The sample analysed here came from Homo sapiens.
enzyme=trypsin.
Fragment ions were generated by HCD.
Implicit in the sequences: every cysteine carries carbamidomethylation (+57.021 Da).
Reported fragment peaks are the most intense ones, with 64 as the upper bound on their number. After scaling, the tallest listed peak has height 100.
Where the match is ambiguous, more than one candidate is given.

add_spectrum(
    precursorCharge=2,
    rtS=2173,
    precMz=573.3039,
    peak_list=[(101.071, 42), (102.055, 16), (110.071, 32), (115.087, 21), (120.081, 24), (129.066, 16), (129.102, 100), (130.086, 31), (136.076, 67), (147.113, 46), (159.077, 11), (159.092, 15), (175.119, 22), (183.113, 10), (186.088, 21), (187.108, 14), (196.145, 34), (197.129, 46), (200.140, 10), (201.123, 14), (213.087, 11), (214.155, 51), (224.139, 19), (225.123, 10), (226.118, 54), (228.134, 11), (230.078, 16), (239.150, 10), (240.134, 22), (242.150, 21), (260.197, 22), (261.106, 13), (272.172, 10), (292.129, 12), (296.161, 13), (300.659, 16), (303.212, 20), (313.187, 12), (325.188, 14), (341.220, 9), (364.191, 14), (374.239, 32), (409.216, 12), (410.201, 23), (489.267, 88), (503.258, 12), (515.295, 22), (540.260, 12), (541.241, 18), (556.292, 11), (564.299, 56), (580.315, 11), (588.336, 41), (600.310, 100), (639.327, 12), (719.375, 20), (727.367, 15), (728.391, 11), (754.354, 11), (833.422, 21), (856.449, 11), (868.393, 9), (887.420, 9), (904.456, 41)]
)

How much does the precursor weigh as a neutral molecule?
The expression (m/z − 1.00728) × 2 evaluates to 1144.593 Da.

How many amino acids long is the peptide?
Length: 10 residues.

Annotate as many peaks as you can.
{"147.113": "y1", "260.197": "y2", "374.239": "y3", "489.267": "y4", "588.336": "y5", "719.375": "y6", "833.422": "y7", "904.456": "y8", "242.150": "b2", "313.187": "b3", "129.102": "y1-H2O", "130.086": "y1-NH3", "887.420": "y8-NH3", "224.139": "b2-H2O", "225.123": "b2-NH3", "296.161": "b3-NH3", "409.216": "b4-H2O", "410.201": "b4-NH3", "540.260": "b5-H2O", "541.241": "b5-NH3", "639.327": "b6-H2O", "754.354": "b7-H2O", "868.393": "b8-H2O", "101.071": "a1", "214.155": "a2", "564.299": "p-H2O²⁺", "186.088": "internal AN", "200.140": "internal NL-CO", "228.134": "internal NL", "230.078": "internal N(+0.98)N"}

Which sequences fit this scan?
QLANMVN(+0.98)NLK
How sure: probable, 95%
Could also be: QLANMVNN(+0.98)LK, outside chance, 5%

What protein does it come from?
E3 ubiquitin-protein ligase TRIM21 (TRIM21, P19474), residues 68 to 77.

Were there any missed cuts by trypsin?
Zero.

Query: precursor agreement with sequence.
By calculation the m/z is 573.3028, which means an error of +1.9 ppm.

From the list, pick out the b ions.
b2 and b3.